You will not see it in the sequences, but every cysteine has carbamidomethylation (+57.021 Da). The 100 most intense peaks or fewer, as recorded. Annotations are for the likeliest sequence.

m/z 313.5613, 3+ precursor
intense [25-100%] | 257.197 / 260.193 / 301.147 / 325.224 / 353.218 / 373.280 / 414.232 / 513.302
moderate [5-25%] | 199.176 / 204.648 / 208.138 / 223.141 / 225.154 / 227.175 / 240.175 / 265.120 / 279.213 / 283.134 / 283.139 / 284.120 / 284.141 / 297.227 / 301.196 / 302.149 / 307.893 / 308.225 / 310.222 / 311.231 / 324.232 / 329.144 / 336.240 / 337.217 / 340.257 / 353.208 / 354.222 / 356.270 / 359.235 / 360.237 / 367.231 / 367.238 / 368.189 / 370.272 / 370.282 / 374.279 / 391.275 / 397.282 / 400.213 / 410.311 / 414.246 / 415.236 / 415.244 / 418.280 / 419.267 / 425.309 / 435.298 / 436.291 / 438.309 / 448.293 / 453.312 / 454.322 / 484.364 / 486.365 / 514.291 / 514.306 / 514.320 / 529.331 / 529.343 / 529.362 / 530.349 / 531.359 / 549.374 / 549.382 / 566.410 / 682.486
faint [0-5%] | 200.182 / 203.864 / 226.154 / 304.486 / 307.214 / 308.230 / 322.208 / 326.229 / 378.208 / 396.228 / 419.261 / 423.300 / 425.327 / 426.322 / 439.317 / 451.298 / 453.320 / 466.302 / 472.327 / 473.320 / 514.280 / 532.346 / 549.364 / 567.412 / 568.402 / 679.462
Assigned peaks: 240.175 (b2-NH3) | 257.197 (b2) | 260.193 (y2) | 307.893 (precursor-NH3+++) | 308.225 (precursor-NH3+++ M+1) | 308.230 (precursor-NH3+++ M+1) | 336.240 (b3-H2O) | 337.217 (b3-NH3) | 373.280 (y3) | 397.282 (y7-NH3++) | 425.327 (a4) | 436.291 (b4-NH3) | 453.320 (b4) | 486.365 (y4) | 549.374 (b5-NH3) | 566.410 (b5) | 567.412 (b5 M+1) | 568.402 (y5-NH3) | 682.486 (y6)
Best match: KKPVILLK
How sure: moderate, 70%
Precursor neutral mass: 937.662 Da

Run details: This sample is of Candidatus Lokiarchaeum ossiferum origin. Sample conditions: material: formaldehyde-crosslinked cell lysate; treatment: anti-Lokiactin antibody pull-down; extract: immunoprecipitation, on-bead digest. The protein sample was treated with trypsin for digestion. The peptides were measured on timsTOF HT.